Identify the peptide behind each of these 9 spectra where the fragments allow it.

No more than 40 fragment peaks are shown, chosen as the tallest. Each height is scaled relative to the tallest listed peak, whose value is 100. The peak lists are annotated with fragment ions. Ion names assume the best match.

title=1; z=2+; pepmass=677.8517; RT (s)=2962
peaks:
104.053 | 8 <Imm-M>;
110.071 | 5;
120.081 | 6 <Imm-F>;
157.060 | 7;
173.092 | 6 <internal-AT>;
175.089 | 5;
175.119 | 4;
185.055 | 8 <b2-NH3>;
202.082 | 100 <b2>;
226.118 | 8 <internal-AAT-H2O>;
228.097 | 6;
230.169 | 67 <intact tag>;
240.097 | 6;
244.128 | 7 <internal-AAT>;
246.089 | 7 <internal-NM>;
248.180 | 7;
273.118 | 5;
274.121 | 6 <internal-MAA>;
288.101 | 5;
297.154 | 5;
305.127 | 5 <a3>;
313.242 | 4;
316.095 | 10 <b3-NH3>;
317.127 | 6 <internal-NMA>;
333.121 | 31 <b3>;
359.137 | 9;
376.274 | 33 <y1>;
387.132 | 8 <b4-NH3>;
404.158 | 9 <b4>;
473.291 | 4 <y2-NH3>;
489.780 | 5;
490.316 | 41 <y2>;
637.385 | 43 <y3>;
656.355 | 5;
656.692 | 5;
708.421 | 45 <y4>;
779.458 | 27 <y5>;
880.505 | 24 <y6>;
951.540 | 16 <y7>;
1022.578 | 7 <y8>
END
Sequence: SNMAATAAFNK[TMT6plex]
ID confidence: very high

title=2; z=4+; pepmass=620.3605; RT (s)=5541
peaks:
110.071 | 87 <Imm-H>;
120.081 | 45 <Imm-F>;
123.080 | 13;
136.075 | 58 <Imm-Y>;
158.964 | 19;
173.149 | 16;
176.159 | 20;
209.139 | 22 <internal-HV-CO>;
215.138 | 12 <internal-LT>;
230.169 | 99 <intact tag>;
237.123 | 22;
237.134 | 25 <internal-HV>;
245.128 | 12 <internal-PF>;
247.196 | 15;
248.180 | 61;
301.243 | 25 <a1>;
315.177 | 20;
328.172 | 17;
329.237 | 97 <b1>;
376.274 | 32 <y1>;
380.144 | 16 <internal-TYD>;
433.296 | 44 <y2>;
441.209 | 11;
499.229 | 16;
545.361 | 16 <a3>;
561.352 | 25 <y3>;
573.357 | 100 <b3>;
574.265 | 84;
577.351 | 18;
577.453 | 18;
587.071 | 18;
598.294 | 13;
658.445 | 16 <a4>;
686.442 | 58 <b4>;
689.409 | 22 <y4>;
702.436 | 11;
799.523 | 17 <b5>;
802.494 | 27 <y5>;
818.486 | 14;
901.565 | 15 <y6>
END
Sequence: [TMT6plex]-VPFILTYDFIHVIQQGK[TMT6plex] selected as M+2
ID confidence: very high

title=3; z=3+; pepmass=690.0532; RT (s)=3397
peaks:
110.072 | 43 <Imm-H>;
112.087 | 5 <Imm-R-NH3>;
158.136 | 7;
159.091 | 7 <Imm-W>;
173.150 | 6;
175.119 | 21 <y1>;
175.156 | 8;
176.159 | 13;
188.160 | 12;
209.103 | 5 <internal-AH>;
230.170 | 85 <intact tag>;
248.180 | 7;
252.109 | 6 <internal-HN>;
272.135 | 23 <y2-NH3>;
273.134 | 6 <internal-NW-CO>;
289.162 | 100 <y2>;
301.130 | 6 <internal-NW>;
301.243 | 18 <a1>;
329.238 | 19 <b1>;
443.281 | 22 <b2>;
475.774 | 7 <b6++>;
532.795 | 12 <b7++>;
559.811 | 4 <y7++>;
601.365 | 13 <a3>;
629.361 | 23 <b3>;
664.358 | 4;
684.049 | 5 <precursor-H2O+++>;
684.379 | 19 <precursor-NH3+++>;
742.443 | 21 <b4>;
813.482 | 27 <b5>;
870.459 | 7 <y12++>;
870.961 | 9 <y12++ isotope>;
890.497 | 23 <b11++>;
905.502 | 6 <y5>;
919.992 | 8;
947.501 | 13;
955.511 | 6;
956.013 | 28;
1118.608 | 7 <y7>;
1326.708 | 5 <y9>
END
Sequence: [TMT6plex]-VNWLAHNVSK[TMT6plex]D[Carbamidomethyl]NR
ID confidence: moderate

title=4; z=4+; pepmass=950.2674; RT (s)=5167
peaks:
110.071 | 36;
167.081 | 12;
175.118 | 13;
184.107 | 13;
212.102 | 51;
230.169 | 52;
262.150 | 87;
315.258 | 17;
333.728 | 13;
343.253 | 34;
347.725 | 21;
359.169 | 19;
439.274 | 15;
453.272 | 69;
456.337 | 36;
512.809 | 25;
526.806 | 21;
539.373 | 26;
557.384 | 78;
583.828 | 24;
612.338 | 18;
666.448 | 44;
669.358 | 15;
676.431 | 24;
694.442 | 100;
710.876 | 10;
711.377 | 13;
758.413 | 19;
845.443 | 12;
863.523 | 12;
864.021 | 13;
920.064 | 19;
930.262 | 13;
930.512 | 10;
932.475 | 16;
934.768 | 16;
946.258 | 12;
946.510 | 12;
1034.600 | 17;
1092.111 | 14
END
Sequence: no peptide assigned

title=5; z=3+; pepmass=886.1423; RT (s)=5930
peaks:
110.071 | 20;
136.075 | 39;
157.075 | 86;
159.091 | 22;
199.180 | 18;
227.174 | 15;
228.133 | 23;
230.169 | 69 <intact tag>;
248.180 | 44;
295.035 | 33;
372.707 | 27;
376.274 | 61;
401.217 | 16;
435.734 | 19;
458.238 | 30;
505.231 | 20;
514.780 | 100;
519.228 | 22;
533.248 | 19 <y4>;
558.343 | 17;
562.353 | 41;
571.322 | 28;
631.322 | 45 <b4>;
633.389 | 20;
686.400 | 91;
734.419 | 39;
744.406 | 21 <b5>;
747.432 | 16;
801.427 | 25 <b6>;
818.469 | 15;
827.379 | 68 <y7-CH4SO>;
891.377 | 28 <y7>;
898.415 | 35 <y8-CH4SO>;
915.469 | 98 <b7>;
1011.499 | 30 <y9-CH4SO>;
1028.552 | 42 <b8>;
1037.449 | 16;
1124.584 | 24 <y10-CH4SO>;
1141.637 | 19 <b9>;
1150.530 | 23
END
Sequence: [TMT6plex]-ADTNLGNILLNVLIAPNM[Oxidation]PC[Carbamidomethyl]TR selected as M+1
ID confidence: high

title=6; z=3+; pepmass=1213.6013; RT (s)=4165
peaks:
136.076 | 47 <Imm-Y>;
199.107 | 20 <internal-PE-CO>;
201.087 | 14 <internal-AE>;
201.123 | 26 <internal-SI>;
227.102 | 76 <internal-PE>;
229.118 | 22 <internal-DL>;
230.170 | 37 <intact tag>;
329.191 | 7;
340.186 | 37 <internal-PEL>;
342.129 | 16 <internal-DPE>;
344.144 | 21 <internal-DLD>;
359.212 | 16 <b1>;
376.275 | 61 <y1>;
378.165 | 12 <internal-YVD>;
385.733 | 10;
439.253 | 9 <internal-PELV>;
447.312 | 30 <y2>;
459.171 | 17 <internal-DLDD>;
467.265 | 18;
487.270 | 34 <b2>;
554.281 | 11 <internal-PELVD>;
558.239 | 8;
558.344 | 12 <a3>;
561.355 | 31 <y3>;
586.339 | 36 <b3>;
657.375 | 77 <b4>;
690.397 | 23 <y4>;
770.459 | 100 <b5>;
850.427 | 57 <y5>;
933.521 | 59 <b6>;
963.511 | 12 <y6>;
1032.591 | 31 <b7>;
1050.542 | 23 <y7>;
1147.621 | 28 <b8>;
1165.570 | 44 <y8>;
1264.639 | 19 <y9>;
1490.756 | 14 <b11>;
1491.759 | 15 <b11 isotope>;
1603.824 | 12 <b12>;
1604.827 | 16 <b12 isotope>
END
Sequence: [TMT6plex]-EQVALYVDLDDIAEDDPELVDSIC[Carbamidomethyl]ENAK[TMT6plex] selected as M+2
ID confidence: very high

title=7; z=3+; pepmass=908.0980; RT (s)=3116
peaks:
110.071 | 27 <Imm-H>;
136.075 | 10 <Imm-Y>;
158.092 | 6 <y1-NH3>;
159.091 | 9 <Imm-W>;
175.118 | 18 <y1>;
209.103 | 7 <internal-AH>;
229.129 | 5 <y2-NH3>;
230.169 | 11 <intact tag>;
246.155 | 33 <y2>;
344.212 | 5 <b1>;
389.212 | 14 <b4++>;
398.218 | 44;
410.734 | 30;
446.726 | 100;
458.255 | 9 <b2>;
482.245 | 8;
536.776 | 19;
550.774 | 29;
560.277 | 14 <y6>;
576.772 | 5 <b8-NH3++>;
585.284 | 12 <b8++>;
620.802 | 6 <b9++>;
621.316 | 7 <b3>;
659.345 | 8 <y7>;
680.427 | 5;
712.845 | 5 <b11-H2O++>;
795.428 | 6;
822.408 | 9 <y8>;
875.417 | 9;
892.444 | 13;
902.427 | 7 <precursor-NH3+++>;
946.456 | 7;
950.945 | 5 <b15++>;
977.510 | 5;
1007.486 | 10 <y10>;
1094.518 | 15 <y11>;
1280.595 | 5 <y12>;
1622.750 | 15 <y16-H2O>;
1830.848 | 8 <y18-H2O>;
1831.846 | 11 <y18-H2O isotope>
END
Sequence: [TMT6plex]-NNYRN[Ammonia-loss]AHSATTWSGQYVGGAEAR
ID confidence: moderate

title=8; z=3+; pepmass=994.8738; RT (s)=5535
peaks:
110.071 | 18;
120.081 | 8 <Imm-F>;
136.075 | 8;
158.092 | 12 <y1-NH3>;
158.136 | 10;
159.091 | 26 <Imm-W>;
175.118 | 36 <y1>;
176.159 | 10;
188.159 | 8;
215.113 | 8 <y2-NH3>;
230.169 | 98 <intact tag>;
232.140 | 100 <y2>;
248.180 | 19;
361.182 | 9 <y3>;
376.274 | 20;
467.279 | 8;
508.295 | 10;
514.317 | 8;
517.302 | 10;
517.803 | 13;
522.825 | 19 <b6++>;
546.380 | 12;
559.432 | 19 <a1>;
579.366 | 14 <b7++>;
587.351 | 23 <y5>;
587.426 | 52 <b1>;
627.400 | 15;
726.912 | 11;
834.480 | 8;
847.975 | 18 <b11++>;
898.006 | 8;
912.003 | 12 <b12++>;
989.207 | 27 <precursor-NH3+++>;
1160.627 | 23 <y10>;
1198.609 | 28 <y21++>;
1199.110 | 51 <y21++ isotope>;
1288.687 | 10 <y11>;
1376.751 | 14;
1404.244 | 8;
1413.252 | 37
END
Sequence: [TMT6plex]-K[TMT6plex]PSSVSLWSLEQPFSIELIEGR and a sodium ion in place of a proton (+21.982 Da), position not fixed by the fragments
ID confidence: low

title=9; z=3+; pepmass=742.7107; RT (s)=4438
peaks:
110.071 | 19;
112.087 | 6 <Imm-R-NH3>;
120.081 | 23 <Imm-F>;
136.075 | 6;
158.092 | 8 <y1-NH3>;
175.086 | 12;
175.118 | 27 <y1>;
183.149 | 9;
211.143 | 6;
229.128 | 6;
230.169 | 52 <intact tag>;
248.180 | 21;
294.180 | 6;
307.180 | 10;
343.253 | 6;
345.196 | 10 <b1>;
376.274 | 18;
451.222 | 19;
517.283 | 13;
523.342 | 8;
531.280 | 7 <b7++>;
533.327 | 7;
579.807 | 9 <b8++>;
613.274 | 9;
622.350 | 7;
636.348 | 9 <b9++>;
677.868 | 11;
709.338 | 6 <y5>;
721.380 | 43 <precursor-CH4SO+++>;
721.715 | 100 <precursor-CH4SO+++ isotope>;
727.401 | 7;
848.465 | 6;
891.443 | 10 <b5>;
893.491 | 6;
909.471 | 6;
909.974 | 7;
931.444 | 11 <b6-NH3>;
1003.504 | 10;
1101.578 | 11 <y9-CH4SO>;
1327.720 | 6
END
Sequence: [TMT6plex]-DFNREGLPLM[Oxidation]VFANW[Oxidation]R
ID confidence: very low

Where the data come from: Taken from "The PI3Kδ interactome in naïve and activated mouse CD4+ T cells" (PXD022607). In terms of species, the sample is from Mus musculus. Experimental condition: material: CD4+ T cell blasts; extract: streptavidin affinity purification; mixed: p110δ-AviTag vs control pull-down, unstimulated vs TCR-stimulated. The peptides result from digestion with trypsin. Peptides were fragmented with HCD and the spectra were recorded on Q Exactive Plus.